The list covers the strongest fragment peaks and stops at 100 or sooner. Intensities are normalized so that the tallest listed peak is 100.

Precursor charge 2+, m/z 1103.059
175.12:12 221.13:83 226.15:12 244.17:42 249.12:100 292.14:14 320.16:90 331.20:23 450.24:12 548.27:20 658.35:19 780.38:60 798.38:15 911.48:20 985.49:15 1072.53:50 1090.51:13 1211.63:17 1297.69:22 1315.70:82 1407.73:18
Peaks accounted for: 244.17 is y(2) | 331.20 is y(3) | 798.38 is y(6) | 911.48 is y(7) | 1315.70 is y(11) | 658.35 is y(11)^2 | 249.12 is b(2) | 320.16 is b(3) | 548.27 is b(5) | 1407.73 is b(13) | 450.24 is y(4)-18 | 780.38 is y(6)-18 | 1297.69 is y(11)-18 | 221.13 is a(2) | 292.14 is internal-PGH
Rank 1: TFALDLNDPGHILW[+15.9949]QHSPK, less likely or TFALDLNDPGHILWQH[+15.9949]SPK, less likely
The peaks do not settle the modification site.
Neutral mass: 2204.103 Da

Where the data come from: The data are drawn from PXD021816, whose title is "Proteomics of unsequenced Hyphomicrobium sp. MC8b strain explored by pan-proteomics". Sample source (organism): Hyphomicrobium sp. MC8b. The sample: strain: MC8b; material: cells; medium: mineral minimal medium; time: exponential phase; genome: PRJEB40967. For digestion, trypsin was used. Run on Q Exactive HF.